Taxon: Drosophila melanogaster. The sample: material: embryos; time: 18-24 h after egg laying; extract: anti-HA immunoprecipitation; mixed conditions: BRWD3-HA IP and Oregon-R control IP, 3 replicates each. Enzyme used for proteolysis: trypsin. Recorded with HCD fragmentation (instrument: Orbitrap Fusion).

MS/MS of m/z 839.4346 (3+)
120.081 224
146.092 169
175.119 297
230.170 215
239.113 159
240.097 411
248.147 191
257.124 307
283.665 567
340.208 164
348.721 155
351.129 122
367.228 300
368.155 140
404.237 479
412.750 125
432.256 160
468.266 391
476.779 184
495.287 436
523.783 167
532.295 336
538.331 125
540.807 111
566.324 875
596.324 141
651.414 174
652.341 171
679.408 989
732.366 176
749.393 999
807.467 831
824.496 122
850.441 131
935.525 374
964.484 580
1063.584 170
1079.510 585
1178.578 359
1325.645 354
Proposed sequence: (tmt)-HQALQQQQFVDNTPGYGSLR
Est. probability: 0.99
Modified residues: a TMT 6/10/11-plex tag on the N-terminus
Monoisotopic mass: 2515.2771 Da
Explained intensity: 87%
Backbone bonds with an ion: 16 of 19
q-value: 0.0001
Stretches of unproven order: G15-Y16, G17-L19
Explained peaks:
ion	m/z
y7	749.39
b4	679.41
b3	566.32
b5	807.47
y10	1079.51
y9	964.48
b3^2	283.67
b5^2	404.24
b2	495.29
b6^2	468.27
b6	935.53
y11	1178.58
y12	1325.65
b7^2	532.30
internal QQ	257.12
b1	367.23
y1	175.12
imm. F	120.08
tag ion	230.17
b2^2	248.15
y7-NH3	732.37
a4	651.41
y6	652.34
b7	1063.58
b7-NH3^2	523.78
b4^2	340.21
y4	432.26
b8^2	596.32
y8	850.44
a3	538.33